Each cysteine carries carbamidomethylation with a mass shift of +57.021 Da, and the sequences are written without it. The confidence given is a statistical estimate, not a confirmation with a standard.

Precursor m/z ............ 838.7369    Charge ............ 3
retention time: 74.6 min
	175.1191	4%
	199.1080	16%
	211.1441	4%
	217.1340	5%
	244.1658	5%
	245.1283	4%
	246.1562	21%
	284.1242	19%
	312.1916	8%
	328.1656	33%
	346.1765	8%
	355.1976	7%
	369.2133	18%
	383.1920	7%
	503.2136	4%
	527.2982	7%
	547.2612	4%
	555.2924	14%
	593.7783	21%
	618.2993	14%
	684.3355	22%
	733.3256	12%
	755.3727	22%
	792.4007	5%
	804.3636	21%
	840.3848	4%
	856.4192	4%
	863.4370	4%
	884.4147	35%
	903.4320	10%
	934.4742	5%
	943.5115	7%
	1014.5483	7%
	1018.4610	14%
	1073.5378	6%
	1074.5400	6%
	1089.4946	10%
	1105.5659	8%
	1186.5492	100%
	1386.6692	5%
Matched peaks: {"y1 +R": 175.1191, "y2 +A": 246.1562, "y4 +WD": 547.2612, "y5 +A": 618.2993, "y6 +D": 733.3256, "y7 +A": 804.3636, "y8 +V": 903.4320, "y9 +D": 1018.4610, "y10 +A": 1089.4946, "y11 +P": 1186.5492, "y11^2": 593.7783, "y13 +TV": 1386.6692, "b2 +(+26.02)-TA": 199.1080, "b3 +L": 312.1916, "b4 +G": 369.2133, "b5 +W": 555.2924, "b6 +E": 684.3355, "b7 +A": 755.3727, "b8 +E": 884.4147, "a5": 527.2982, "a8": 856.4192, "int. PF-28": 217.1340, "int. PF": 245.1283, "int. PAD": 284.1242, "int. PFT-18": 328.1656, "int. PFT": 346.1765, "int. VPAD": 383.1920}
Candidates:
1) (+26.02)-TALGWEAEPFTVPADVADAWDAR - 90%
Modifications: an acetaldehyde adduct on the N-terminus
Mass error: +1.0 ppm
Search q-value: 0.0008

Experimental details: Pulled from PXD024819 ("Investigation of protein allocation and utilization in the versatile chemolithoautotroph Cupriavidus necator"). Organism: Cupriavidus necator H16. Proteins were proteolysed with trypsin. Data were collected with HCD fragmentation on Q Exactive HF.